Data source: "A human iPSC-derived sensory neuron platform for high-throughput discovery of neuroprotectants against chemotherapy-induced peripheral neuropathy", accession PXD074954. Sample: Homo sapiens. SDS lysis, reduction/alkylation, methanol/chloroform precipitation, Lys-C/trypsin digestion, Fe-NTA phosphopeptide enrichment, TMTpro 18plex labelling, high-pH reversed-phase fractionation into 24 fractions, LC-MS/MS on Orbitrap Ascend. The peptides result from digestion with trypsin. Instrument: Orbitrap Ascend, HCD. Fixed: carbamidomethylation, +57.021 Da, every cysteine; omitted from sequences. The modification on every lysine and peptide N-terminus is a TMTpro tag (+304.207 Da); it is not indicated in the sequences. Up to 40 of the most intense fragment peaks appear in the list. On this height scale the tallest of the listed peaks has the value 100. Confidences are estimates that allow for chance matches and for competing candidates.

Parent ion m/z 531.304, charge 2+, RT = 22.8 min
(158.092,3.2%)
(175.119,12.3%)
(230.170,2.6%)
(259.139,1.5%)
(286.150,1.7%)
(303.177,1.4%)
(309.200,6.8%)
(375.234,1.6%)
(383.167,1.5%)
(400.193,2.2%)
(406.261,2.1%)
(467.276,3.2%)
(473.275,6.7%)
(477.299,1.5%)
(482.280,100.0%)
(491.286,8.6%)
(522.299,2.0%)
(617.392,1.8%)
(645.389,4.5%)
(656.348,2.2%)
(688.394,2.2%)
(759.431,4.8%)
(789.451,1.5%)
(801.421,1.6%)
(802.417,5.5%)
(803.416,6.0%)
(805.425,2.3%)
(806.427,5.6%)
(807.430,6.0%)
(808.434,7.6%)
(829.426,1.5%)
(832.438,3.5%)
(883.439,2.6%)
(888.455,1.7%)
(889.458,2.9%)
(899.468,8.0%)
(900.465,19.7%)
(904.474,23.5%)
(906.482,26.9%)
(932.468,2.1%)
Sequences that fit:
1. TAS[Dehydrated]VNQR, low, 40%
Measured neutral mass: 1060.593 Da
Labelled peaks:
158.09: y1-NH3
175.12: y1
286.15: y2-NH3
303.18: y2
400.19: y3-NH3
406.26: b1
477.30: b2
522.30: prec-H2O++
617.39: a4
645.39: b4
656.35: y6
759.43: b5